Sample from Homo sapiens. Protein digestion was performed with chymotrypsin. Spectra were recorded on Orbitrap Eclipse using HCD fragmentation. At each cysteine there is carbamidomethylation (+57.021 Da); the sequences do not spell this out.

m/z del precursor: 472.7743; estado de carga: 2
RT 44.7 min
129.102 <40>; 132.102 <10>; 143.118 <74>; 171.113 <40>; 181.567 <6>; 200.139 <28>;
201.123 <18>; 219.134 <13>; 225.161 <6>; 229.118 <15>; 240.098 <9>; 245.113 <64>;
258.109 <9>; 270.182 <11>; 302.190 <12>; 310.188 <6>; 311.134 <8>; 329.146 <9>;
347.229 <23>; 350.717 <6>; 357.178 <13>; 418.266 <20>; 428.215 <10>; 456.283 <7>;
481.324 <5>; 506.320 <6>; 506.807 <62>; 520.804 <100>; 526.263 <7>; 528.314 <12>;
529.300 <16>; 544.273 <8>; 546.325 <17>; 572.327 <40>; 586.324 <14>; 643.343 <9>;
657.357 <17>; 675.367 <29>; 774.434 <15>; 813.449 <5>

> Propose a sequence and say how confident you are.
GLVEQAKSL
Certainty: high, 99%
Other possibilities: none

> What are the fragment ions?
| m/z | ion |
|---|---|
| 132.102 | y1 |
| 143.118 | a2 |
| 171.113 | b2 |
| 201.123 | y2-18 |
| 219.134 | y2 |
| 270.182 | b3 |
| 311.134 | internal EQA-18 |
| 329.146 | internal EQA |
| 347.229 | y3 |
| 357.178 | internal VEQ |
| 418.266 | y4 |
| 428.215 | internal VEQA |
| 528.314 | y5-18 |
| 529.300 | y5-17 |
| 546.325 | y5 |
| 657.357 | y6-18 |
| 675.367 | y6 |
| 774.434 | y7 |
| 813.449 | b8 |

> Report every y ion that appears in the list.
y1, y2, y3, y4, y5, y6 and y7.

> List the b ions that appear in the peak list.
b2, b3 and b8.

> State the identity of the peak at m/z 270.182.
The signal at m/z 270.182 is annotated b3: the first 3 residues (GLV), charge 1+.